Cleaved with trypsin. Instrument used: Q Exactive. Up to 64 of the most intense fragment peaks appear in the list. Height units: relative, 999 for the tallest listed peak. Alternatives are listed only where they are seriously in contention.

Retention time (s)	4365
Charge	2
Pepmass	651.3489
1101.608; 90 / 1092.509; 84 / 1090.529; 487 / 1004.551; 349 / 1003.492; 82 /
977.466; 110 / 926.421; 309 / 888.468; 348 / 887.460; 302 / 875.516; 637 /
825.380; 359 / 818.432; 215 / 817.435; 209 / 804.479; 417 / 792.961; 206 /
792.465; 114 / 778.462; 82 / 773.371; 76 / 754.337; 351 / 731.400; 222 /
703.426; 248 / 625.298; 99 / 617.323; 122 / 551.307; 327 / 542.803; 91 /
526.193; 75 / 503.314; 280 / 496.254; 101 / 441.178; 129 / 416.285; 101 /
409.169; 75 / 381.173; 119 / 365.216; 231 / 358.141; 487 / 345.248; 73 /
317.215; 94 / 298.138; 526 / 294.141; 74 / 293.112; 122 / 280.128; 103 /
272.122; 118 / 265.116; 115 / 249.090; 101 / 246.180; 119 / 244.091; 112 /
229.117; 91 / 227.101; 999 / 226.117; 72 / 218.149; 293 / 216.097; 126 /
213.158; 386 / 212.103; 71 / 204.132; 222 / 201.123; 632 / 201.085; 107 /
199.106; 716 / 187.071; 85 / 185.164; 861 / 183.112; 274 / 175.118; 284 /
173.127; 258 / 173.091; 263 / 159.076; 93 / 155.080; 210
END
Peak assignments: a2 at 173.091, b2 at 201.085, y2 at 246.180, b3-H2O at 280.128, b3 at 298.138, y3 at 345.248, b4-H2O at 409.169, y4 at 416.285, y5 at 503.314, y11(2+) at 551.307, y7 at 703.426, y8 at 804.479, y9 at 875.516, y10 at 1004.551, y11 at 1101.608
Best candidate: EAPEATSLSAVVK
Posterior probability: 99%
Calculated monoisotopic mass: 1300.6874 Da
Error: -3.2 ppm
Explained intensity: 25%
Measured neutral mass: 1300.683 Da